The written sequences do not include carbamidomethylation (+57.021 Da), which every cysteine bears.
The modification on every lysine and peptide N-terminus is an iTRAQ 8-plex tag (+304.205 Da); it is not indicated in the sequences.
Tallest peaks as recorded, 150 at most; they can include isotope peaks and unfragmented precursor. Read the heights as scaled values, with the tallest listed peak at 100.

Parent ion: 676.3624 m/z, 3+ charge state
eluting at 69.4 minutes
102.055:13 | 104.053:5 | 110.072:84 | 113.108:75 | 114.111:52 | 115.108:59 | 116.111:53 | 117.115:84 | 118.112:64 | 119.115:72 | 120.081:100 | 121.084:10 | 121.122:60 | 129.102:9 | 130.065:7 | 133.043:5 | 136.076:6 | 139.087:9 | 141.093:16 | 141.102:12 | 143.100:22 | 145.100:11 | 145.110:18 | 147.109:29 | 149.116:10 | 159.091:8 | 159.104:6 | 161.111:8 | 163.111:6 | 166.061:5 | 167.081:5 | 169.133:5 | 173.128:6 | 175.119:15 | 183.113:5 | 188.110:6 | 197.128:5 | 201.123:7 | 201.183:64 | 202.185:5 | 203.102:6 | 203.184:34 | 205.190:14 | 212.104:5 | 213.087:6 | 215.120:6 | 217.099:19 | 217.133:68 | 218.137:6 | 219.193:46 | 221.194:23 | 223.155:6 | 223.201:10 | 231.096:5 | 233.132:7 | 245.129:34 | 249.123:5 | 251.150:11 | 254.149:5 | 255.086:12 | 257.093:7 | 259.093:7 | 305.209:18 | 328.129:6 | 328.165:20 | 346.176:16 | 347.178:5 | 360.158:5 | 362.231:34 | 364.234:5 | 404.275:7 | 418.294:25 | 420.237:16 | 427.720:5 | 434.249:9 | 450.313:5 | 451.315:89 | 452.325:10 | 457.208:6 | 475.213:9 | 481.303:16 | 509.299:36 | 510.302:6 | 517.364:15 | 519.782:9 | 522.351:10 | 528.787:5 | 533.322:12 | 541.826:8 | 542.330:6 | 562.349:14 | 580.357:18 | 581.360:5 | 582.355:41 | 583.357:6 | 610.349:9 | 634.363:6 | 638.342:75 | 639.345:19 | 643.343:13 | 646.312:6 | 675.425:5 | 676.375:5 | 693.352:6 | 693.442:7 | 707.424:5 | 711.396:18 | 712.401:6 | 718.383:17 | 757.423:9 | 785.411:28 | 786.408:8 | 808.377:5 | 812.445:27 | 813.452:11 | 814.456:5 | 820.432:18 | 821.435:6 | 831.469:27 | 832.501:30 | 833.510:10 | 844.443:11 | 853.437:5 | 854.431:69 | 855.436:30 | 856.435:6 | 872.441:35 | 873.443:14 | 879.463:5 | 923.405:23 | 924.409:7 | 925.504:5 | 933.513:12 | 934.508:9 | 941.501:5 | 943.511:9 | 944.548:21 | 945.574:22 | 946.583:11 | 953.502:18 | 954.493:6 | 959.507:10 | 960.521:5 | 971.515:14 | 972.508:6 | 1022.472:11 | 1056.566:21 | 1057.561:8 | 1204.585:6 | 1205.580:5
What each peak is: y1 +K (451.315), y2 +M (582.355), y3 +E (711.396), y4 +T (812.445), y5 +F (959.507), y6 +P (1056.566), y6++ (528.787), b1 +G (362.231), b2 +F (509.299), b3 +E (638.342), b4 +F (785.411), b5 +S (872.441), b6 +V (971.515), y5-H2O (941.501), y6-H2O++ (519.782), b5-H2O (854.431), b6-H2O (953.502), a2 (481.303), a3 (610.349), a5 (844.443), a6 (943.511), int(PFT-H2O) (328.165), int(PFT) (346.176), int(PFTE) (475.213), immonium E (102.055), immonium M (104.053), whole tag (305.209), tag reporter (113.108), tag reporter (114.111), tag reporter (115.108), tag reporter (116.111), tag reporter (117.115), tag reporter (118.112), tag reporter (119.115), tag reporter (121.122), int(PFT) 13C (347.178), b2 13C (510.302), y2 13C (583.357), b3 13C (639.345), y3 13C (712.401), b4 13C (786.408), y4 13C (813.452), y4 13C2 (814.456), b5-H2O 13C (855.436), b5-H2O 13C2 (856.435), b5 13C (873.443), y6 13C (1057.561)
First choice: GFEFSVPFTEMK
Match confidence: very strong, 99%
Intensity explained: 49%
Cleavages seen: 11 of 11
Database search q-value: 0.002
Protein's organism: Homo sapiens

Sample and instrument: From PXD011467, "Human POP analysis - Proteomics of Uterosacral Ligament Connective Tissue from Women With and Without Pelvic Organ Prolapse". This one is from Homo sapiens. The sample: material: uterosacral ligament connective tissue. Proteins were proteolysed with trypsin. These spectra were measured on Q Exactive.